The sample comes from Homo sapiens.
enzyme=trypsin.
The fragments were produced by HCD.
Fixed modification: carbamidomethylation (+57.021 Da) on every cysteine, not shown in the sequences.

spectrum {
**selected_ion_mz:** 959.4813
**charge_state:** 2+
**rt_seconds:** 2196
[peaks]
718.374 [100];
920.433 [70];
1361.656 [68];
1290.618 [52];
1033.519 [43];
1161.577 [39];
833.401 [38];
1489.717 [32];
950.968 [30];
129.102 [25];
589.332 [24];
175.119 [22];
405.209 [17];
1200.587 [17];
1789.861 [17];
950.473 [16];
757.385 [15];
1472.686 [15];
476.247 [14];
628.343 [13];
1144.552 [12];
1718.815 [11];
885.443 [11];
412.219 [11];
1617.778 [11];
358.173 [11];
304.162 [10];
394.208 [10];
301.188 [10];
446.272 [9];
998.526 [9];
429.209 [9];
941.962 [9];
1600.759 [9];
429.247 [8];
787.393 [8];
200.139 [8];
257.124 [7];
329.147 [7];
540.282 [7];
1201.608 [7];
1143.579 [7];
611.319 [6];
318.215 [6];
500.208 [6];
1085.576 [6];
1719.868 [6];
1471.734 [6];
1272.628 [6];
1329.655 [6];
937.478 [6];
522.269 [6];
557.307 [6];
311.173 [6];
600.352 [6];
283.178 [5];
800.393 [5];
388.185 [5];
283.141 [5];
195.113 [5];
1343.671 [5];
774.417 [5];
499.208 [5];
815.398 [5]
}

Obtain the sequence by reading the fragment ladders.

For the precursor at m/z 959.4813 in charge state 2+, the neutral mass is 1916.948 Da.

In the y series, reading runs from the C-terminus and begins at water plus a proton (19.018):
y1 175.119: +156.101 = R
y2 304.162: +129.043 = E
y3 405.209: +101.047 = T
y4 476.247: +71.038 = A
y5 589.332: +113.085 = L/I
y6 718.374: +129.042 = E
y7 833.401: +115.027 = perhaps D
y8 920.433: +87.032 = S
y9 1033.519: +113.086 = L/I
y10 1161.577: +128.058 = Q
y11 1290.618: +129.041 = E
y12 1361.656: +71.038 = A
y13 1489.717: +128.061 = Q
y14 1617.778: +128.061 = Q
y15 1718.815: +101.037 = T
y16 1789.861: +71.046 = A
Delta (MH+ - last y): 128.09 = K

Beginning at a proton (1.007), read the b ions from the N-terminus:
b2 200.139: +199.132 = perhaps A + K (order unknown)
b3 301.188: +101.049 = T
b4 429.247: +128.059 = Q
b5 557.307: +128.060 = Q
b6 628.343: +71.036 = A
b7 757.385: +129.042 = E
b8 885.443: +128.058 = Q
b9 998.526: +113.083 = L/I
b11 1200.587: +202.061 = perhaps A + M, or D + S (order unknown)

These singly charged ions give only part of the sequence: KATQQAEQLS{115.027}ELATER. L = Leu or Ile.

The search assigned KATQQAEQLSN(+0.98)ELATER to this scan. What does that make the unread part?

N(+0.98) weighs 115.027, for the gap of 115.027.
Its calculated mass is 1916.944 Da, and the precursor gives 1916.948.

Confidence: 99%
Explained peaks: 718.374 is y6; 920.433 is y8; 1361.656 is y12; 1290.618 is y11; 1033.519 is y9; 1161.577 is y10; 833.401 is y7; 1489.717 is y13; 950.968 is p-NH3++; 589.332 is y5; 175.119 is y1; 405.209 is y3; 1200.587 is b11; 1789.861 is y16; 950.473 is p-H2O++; 757.385 is b7; 1472.686 is y13-NH3; 476.247 is y4; 628.343 is b6; 1144.552 is y10-NH3; 1718.815 is y15; 885.443 is b8; 412.219 is b4-NH3; 1617.778 is y14; 358.173 is TQQ internal; 304.162 is y2; 301.188 is b3; 998.526 is b9; 429.209 is ATQQ internal; 1600.759 is y14-NH3; 429.247 is b4; 200.139 is b2; 257.124 is QQ internal; 329.147 is QAE internal; 540.282 is b5-NH3; 611.319 is b6-NH3; 557.307 is b5; 600.352 is a6; 283.178 is b3-H2O; 800.393 is y14-H2O++; 388.185 is y3-NH3; 815.398 is y7-H2O